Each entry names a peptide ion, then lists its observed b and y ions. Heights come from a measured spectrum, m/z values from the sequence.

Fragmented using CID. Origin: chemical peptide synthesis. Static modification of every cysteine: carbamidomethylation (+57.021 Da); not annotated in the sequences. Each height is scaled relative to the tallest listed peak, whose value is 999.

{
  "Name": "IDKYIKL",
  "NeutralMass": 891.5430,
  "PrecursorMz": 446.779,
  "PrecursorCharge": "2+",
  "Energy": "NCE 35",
  "m_z": [132.102,229.118,260.197,317.184,332.723,357.213,373.281,381.231,390.237,520.277,536.344,633.361,664.439,761.456,779.466],
  "height": [60,260,280,30,689,110,190,769,999,210,440,569,629,280,579],
  "ion": ["y1","b2","y2","b5^2+","y5^2+","b3","y3","b6^2+","y6^2+","b4","y4","b5","y5","b6","y6"]
}

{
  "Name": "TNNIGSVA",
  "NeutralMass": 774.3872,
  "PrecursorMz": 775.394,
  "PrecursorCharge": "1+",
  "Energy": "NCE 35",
  "m_z": [330.141,443.225,446.261,500.246,560.304,587.278,686.347],
  "height": [51,230,90,51,115,141,999],
  "ion": ["b3","b4","y5","b5","y6","b6","b7"]
}

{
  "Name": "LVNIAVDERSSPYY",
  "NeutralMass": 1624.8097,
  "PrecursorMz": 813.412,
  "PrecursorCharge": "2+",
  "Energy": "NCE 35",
  "m_z": [327.203,345.145,440.287,442.197,511.324,529.229,592.817,593.772,610.392,616.261,641.344,650.314,707.336,722.875,725.419,756.870,772.362,854.462,901.405,1010.563,1016.432,1097.595,1115.500,1184.627,1186.537,1299.622,1413.664],
  "height": [70,40,80,579,110,80,20,70,110,90,70,20,110,539,50,50,80,30,100,130,330,140,240,999,470,50,50],
  "ion": ["b3","y2","b4","y3","b5","y4","b11^2+","y10^2+","b6","y5","b12^2+","y11^2+","y12^2+","b13^2+","b7","y13^2+","y6","b8","y7","b9","y8","b10","y9","b11","y10","y11","y12"]
}

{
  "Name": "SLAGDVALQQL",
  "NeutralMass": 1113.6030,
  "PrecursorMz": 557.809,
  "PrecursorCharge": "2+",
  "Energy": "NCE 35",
  "m_z": [201.123,260.160,272.160,329.182,388.219,444.209,501.303,543.277,572.340,614.314,671.409,727.398,786.436,843.457,855.457,914.494,983.516],
  "height": [60,240,80,20,420,420,819,999,819,430,200,539,60,140,370,100,280],
  "ion": ["b2","y2","b3","b4","y3","b5","y4","b6","y5","b7","y6","b8","y7","y8","b9","y9","b10"]
}

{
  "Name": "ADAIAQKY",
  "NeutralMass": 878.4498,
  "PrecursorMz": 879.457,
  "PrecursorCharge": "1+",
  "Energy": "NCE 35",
  "m_z": [258.108,310.176,371.193,438.235,442.230,509.272,570.288,622.356,693.393,698.383],
  "height": [80,140,160,110,230,330,559,100,999,220],
  "ion": ["b3","y2","b4","y3","b5","y4","b6","y5","y6","b7"]
}

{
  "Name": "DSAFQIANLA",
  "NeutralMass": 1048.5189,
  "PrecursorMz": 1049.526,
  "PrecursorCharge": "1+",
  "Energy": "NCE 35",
  "m_z": [501.303,629.362,662.314,733.352,776.430,847.394,934.499,960.479],
  "height": [10,20,70,70,20,110,70,999],
  "ion": ["y5","y6","b6","b7","y7","b8","y9","b9"]
}

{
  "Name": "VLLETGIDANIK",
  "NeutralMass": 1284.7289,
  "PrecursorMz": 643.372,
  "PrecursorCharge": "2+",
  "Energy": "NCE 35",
  "m_z": [213.160,260.197,326.244,374.240,445.277,455.286,537.295,556.334,560.304,593.838,613.356,673.388,726.440,730.409,831.457,841.467,912.504,960.500,1026.547,1073.584,1139.631,1186.668],
  "height": [240,50,180,120,180,290,669,250,440,120,140,230,270,859,999,130,110,719,80,839,150,20],
  "ion": ["b2","y2","b3","y3","y4","b4","y10^2+","b5","y5","y11^2+","b6","y6","b7","y7","y8","b8","b9","y9","b10","y10","b11","y11"]
}

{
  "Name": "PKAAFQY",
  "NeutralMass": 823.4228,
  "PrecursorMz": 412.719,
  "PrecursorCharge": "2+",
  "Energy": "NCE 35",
  "m_z": [182.081,226.155,258.152,297.192,310.140,322.182,368.229,457.208,515.298,528.245,599.282,643.356,727.377],
  "height": [589,130,30,30,110,410,160,110,250,20,90,999,60],
  "ion": ["y1","b2","b5^2+","b3","y2","b6^2+","b4","y3","b5","y4","y5","b6","y6"]
}

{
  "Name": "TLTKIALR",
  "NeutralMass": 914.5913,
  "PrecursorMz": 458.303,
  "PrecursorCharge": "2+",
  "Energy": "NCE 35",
  "m_z": [175.119,215.139,288.203,300.713,316.187,351.237,359.240,407.779,444.282,472.324,557.366,600.419,628.403,701.467,741.487],
  "height": [130,220,70,60,110,849,380,180,110,859,180,410,80,999,50],
  "ion": ["y1","b2","y2","y5^2+","b3","y6^2+","y3","y7^2+","b4","y4","b5","y5","b6","y6","b7"]
}

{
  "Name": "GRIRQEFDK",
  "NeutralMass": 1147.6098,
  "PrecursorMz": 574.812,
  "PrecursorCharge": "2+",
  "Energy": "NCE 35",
  "m_z": [370.712,409.208,444.246,501.759],
  "height": [40,10,20,999],
  "ion": ["b6^2+","y3","b7^2+","b8^2+"]
}

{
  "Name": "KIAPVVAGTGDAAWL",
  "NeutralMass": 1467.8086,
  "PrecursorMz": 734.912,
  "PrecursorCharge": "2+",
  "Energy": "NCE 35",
  "m_z": [313.223,318.181,389.218,509.345,576.325,608.413,632.304,669.364,679.450,790.373,837.519,861.410,894.541,960.479,1009.568,1080.605,1151.642,1156.600,1227.637],
  "height": [100,160,10,140,50,320,50,999,220,160,100,260,10,140,30,70,559,230,50],
  "ion": ["b3","y2","y3","b5","b13^2+","b6","y6","b14^2+","b7","y8","b9","y9","b10","y10","b11","b12","b13","y12","y13"]
}

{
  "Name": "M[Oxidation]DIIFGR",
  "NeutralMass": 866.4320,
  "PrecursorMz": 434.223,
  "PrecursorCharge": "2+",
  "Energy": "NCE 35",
  "m_z": [175.119,232.140,263.070,376.154,379.209,489.238,492.293,605.377,636.306,720.404],
  "height": [10,150,310,659,629,160,999,280,60,50],
  "ion": ["y1","y2","b2","b3","y3","b4","y4","y5","b5","y6"]
}